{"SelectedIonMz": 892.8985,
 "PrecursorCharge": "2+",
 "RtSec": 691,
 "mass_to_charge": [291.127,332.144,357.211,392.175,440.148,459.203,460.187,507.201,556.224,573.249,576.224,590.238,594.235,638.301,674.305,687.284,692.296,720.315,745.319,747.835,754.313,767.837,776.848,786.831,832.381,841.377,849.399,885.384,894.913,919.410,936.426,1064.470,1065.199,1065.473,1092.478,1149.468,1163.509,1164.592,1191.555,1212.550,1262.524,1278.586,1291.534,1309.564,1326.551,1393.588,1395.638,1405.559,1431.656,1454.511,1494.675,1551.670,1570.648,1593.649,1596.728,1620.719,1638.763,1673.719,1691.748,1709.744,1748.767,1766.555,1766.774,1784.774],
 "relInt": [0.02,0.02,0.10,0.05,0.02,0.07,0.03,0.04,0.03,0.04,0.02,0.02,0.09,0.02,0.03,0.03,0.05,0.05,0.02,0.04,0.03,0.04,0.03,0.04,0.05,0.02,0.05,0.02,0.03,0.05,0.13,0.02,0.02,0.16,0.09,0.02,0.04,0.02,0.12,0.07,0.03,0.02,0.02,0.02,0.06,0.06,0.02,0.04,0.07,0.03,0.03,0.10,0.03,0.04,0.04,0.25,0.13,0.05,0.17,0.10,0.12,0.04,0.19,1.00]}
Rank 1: LTDENFESRVSDTGSAG
Confidence: almost certain, 99%
Mods: none; Formula: C72H113N21O32; Share of listed intensity explained: 64%; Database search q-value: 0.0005; Source protein: Protein disulfide-isomerase A3 (Pdia3, P27773); Position in protein: 30-46; Residues whose order the peaks leave open: L1-T2, D3-E4, S15-A16
Peak assignments: 291.127 is y(4) | 392.175 is y(5) | 459.203 is b(4) | 507.201 is y(6) | 556.224 is b(5)-NH3 | 573.249 is b(5) | 576.224 is y(7)-H2O | 594.235 is y(7) | 720.315 is b(6) | 747.835 is b(13)++ | 767.837 is b(14)-NH3++ | 832.381 is y(9)-NH3 | 849.399 is y(9) | 919.410 is y(10)-NH3 | 936.426 is y(10) | 1065.473 is y(11) | 1092.478 is b(9) | 1191.555 is b(10) | 1212.550 is y(12) | 1278.586 is b(11) | 1309.564 is y(13)-NH3 | 1494.675 is b(13) | 1551.670 is b(14) | 1570.648 is y(15) | 1620.719 is b(15)-H2O | 1691.748 is b(16)-H2O | 1709.744 is b(16) | 1784.774 is p

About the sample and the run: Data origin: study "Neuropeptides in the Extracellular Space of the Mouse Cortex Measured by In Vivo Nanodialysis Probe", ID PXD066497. Source species: Mus musculus. Digestion: none; peptides measured without protease treatment. Measured on timsTOF Pro.